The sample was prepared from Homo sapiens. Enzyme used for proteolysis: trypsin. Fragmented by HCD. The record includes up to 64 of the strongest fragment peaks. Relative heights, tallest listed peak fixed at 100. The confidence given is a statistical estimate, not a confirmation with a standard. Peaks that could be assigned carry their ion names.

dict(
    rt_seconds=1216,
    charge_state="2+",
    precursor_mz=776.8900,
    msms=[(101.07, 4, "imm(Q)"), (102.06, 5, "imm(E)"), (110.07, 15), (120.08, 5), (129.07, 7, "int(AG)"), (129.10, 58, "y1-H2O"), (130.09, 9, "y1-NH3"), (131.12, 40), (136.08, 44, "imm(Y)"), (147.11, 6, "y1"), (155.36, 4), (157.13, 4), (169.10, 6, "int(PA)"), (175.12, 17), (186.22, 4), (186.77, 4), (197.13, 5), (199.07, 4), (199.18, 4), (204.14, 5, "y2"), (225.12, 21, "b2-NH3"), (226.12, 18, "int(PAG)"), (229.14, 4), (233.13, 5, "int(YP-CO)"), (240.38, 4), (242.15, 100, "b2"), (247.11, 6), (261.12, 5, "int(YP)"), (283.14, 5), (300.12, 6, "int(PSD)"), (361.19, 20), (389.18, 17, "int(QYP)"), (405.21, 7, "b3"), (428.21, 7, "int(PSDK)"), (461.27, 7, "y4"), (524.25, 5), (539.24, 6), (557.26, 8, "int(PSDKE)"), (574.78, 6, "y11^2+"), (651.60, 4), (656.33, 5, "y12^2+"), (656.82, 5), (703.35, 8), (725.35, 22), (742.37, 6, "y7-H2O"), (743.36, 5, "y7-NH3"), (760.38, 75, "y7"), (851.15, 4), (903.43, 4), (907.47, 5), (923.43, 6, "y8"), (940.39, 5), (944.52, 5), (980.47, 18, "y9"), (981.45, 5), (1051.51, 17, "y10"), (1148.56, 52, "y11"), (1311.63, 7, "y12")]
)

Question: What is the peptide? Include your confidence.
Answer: LQYPAGYPSDKEGK [0.99]

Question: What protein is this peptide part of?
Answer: E3 ubiquitin-protein ligase UHRF2 (UHRF2, Q96PU4), residues 635 to 648.

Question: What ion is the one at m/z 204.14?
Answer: m/z 204.14 is assigned as y2, that is, the last 2 residues (GK), charge 1+.